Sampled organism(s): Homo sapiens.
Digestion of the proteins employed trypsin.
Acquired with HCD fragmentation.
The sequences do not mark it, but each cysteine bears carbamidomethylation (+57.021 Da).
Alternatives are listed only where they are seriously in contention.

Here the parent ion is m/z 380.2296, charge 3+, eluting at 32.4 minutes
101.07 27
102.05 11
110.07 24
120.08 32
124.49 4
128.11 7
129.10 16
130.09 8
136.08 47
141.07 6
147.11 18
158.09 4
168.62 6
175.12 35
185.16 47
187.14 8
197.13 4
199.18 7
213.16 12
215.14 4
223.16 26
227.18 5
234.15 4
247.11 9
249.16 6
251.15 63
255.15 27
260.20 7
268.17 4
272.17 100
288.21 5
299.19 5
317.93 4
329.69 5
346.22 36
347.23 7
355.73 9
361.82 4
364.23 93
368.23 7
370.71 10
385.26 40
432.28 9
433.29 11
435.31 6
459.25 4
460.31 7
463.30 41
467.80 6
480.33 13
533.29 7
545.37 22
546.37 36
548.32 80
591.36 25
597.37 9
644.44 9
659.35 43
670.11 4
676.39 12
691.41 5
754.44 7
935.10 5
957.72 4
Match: HLIVQYLPR
ID confidence: 0.99
Other candidates: none
Mods: none | Formula: C54H87N15O12 | Calculated monoisotopic mass: 1137.6659 Da | Backbone bonds with an ion: 7 of 8 | Protein's organism: Homo sapiens | Measured neutral mass: 1137.667 Da | Order taken from the database: H1-L2
Explained peaks: 175.12: y1 +R; 272.17: y2 +P; 385.26: y3 +L; 548.32: y4 +Y; 251.15: b2 +HL; 364.23: b3 +I; 463.30: b4 +V; 591.36: b5 +Q; 158.09: y1-NH3; 255.15: y2-NH3; 368.23: y3-NH3; 659.35: y5-NH3; 346.22: b3-H2O; 223.16: a2; 185.16: int IV-CO; 199.18: int LI-CO; 213.16: int IV; 227.18: int LI; 101.07: imm(Q); 110.07: imm(H); 136.08: imm(Y)